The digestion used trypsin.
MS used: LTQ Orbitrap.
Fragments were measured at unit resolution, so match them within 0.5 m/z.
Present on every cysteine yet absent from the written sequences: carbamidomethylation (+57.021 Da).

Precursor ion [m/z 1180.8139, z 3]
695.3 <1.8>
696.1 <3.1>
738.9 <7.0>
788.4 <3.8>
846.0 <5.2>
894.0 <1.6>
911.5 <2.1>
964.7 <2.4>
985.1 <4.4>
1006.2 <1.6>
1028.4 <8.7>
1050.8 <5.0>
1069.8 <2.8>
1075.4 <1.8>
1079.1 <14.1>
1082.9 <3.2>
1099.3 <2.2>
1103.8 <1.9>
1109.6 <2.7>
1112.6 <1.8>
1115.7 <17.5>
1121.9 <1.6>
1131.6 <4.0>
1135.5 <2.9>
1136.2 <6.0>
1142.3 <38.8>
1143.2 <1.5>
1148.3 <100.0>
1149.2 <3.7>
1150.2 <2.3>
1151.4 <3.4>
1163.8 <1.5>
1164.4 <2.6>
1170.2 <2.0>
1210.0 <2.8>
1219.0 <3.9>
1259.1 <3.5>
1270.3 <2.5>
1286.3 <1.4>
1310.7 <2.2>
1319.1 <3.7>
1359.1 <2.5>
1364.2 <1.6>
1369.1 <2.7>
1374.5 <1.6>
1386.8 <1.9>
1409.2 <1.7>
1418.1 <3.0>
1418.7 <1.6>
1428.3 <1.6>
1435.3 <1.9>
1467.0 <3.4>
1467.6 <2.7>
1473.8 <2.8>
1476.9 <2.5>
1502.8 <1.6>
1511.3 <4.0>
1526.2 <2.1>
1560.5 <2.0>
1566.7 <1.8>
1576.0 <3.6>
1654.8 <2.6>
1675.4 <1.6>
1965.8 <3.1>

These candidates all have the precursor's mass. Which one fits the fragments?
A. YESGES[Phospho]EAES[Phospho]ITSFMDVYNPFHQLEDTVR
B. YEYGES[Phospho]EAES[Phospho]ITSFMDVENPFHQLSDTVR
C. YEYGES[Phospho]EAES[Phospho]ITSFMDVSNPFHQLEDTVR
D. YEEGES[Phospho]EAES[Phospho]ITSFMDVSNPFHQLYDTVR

Option D. The matched b and y ions number 2 for A, 3 for B, 3 for C and 18 for D.

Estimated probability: 95%
Peak annotations: 738.9 (y12^2); 788.4 (y13^2); 846.0 (y14^2); 911.5 (y15^2); 985.1 (y16^2); 1028.4 (y17^2); 1079.1 (y18^2); 1135.5 (y19^2); 1219.0 (y20^2); 1319.1 (y22^2); 1467.0 (y24^2); 1965.8 (b16); 1526.2 (b25^2); 1270.3 (y22-H3PO4^2); 1418.1 (y24-H3PO4^2); 1511.3 (y26-H3PO4^2); 1148.3 (precursor-H3PO4^3)